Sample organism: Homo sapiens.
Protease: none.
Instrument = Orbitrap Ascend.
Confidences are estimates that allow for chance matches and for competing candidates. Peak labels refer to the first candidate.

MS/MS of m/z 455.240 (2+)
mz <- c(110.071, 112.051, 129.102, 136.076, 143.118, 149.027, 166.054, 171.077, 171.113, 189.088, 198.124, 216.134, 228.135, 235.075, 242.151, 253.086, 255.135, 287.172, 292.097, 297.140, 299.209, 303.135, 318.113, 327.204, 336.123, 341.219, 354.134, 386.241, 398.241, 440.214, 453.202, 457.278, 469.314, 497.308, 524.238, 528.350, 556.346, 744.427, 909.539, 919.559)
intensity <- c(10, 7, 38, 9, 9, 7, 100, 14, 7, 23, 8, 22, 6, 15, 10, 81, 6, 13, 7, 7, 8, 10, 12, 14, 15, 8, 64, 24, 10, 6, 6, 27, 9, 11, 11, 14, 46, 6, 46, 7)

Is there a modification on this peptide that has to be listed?
Reportable modification: yes; oxidation on M9.

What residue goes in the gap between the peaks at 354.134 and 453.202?
The interval measures 99.068 and matches valine (V), residue mass 99.068.

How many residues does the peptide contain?
The peptide is 9 residues long.

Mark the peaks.
166.05 (y1); 253.09 (y2); 354.13 (y3); 453.20 (y4); 524.24 (y5); 216.13 (b2); 287.17 (b3); 386.24 (b4); 457.28 (b5); 556.35 (b6); 744.43 (b8); 189.09 (y2-64); 235.08 (y2-18); 336.12 (y3-18); 198.12 (b2-18); 528.35 (a6); 143.12 (AV-28 internal); 171.11 (AV internal); 242.15 (AVA internal); 299.21 (KAV internal); 341.22 (AVAV internal)

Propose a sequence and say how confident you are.
SKAVAVTSM[+15.9949]
Posterior probability: 0.99

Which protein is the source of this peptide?
Cytoplasmic dynein 1 intermediate chain 2 (DYNC1I2, Q13409), residues 429 to 437.

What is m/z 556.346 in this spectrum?
m/z 556.346 = b6; the first 6 residues (SKAVAV), charge 1+.

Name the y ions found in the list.
y1, y2, y3, y4 and y5.

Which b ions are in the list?
b2, b3, b4, b5, b6 and b8.